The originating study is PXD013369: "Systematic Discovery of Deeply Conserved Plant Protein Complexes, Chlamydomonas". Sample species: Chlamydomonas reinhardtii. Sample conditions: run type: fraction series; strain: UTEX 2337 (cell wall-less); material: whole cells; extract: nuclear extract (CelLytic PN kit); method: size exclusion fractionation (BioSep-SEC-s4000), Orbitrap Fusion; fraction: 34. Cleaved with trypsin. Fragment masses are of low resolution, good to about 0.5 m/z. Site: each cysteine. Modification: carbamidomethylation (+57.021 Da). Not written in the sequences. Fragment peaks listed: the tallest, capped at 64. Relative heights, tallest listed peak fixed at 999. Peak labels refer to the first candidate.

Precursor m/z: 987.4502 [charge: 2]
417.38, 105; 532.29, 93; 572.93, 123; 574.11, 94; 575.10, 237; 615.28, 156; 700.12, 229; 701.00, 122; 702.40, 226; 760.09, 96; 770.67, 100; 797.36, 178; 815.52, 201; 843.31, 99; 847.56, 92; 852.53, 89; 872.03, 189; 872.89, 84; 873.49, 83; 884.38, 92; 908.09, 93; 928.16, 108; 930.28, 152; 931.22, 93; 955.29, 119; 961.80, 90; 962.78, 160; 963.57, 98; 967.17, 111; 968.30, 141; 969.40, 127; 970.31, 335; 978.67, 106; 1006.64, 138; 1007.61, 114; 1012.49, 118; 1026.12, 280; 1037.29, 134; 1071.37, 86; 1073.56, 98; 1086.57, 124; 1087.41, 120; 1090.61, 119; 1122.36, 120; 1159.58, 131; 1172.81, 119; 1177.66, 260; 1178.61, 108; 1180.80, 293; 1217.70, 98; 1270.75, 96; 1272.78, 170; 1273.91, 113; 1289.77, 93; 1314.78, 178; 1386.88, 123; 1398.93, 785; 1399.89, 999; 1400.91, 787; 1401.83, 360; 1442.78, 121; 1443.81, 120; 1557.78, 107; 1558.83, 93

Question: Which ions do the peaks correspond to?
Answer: 417.38 (y3 +QNR); 532.29 (y4 +D); 702.40 (y6 +GL); 815.52 (y7 +L); 1090.61 (y9 +QF); 1177.66 (y10 +S); 1314.78 (y11 +H); 1443.81 (y12 +E); 852.53 (y14++ +ME); 797.36 (b7); 884.38 (b8 +S); 1012.49 (b9 +Q); 1159.58 (b10 +F); 1272.78 (b11 +L); 1442.78 (b13 +GL); 1557.78 (b14 +D); 978.67 (p-H2O++); 1178.61 (y10 M+1); 1273.91 (b11 M+1); 1558.83 (b14 M+1)

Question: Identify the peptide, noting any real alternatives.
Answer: AAQMEEHSQFLGLDQNR
Confidence: very high
Competing matches: -

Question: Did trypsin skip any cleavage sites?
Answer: Missed cleavages: none.

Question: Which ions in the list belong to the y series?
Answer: y3, y4, y6, y7, y9, y10, y11, y12 and y14.

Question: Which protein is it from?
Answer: Uncharacterized protein (CHLRE_16g657550v5, A0A2K3CTA4), residues 336 to 352.

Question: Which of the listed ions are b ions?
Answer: b7, b8, b9, b10, b11, b13 and b14.